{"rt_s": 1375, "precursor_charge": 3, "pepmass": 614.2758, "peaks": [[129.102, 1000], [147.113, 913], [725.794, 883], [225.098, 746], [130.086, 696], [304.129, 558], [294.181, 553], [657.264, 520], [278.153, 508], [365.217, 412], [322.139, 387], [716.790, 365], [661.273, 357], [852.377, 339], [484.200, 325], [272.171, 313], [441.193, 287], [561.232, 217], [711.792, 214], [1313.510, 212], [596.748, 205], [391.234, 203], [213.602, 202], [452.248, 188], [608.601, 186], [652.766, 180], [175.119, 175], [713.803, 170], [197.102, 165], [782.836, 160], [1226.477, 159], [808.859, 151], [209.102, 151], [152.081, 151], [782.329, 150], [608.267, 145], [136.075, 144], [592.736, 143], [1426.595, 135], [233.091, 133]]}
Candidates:
1) HSSEEEREHAEELMK (confident)
Calculated mass: 1839.8057 Da; Matched intensity: 59%; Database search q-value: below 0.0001; Protein match: Ferritin (DPMN_005114, A0A9D4RTK9); Protein positions: 55-69; Taxon: Dreissena polymorpha; Measured neutral mass: 1839.806 Da; Stretches of unproven order: S3-H9
Annotated peaks: 129.102 y_1-H2O, 130.086 y_1-NH3, 147.113 y_1, 197.102 a_2, 209.102 int. HA, 225.098 b_2, 278.153 y_2, 391.234 y_3, 561.232 b_9^2, 596.748 b_10^2, 608.267 precursor-H2O^3, 608.601 precursor-NH3^3, 652.766 b_11-NH3^2, 661.273 b_11^2, 716.790 b_12-H2O^2, 725.794 b_12^2, 782.329 b_13^2, 782.836 b_13^2+i, 808.859 y_13^2, 852.377 y_14^2

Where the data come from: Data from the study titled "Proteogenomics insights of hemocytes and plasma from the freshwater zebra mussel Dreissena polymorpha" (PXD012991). The sample analysed here came from Dreissena polymorpha. Proteogenomic study of zebra mussel hemolymph combining RNA-seq-derived protein databases with shotgun proteomics to discover immune proteins in hemocytes and plasma. Four hemolymph-derived protein samples were analysed. For digestion, trypsin was used. MS used: Q Exactive.